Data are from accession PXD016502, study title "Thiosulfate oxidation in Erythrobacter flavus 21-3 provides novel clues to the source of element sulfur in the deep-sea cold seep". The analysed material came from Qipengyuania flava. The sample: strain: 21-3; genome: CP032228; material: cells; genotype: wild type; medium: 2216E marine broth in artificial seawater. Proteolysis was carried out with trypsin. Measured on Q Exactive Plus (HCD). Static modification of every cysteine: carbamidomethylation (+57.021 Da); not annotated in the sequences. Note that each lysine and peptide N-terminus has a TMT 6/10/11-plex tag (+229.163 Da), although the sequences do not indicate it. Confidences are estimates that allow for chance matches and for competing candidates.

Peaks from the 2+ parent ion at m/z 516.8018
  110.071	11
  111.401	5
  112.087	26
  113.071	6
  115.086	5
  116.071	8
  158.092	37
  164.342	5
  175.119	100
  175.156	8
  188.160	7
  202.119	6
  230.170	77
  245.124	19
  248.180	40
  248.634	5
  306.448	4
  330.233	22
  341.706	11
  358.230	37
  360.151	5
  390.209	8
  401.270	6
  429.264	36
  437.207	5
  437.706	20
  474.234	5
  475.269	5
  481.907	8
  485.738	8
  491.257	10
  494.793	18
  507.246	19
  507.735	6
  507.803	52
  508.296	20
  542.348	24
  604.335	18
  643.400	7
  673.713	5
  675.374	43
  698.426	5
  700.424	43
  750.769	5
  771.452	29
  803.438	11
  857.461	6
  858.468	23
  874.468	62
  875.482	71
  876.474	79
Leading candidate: QALTGASR
Probability: 0.99
Elemental formula: C40[13C]4H78N13[15N]O14
Monoisotopic mass: 1031.5926 Da
Precursor mass error: -3.5 ppm
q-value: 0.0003
Stretches of unproven order: none
Peaks accounted for: 175.12: y_1; 390.21: y_4; 491.26: y_5; 604.34: y_6; 675.37: y_7; 358.23: b_1; 429.26: b_2; 542.35: b_3; 643.40: b_4; 700.42: b_5; 771.45: b_6; 158.09: y_1-NH3; 245.12: y_2-NH3; 474.23: y_5-NH3; 330.23: a_1; 401.27: a_2; 507.80: prec-H2O^2; 508.30: prec-NH3^2; 112.09: imm(R-NH3); 230.17: cleaved tag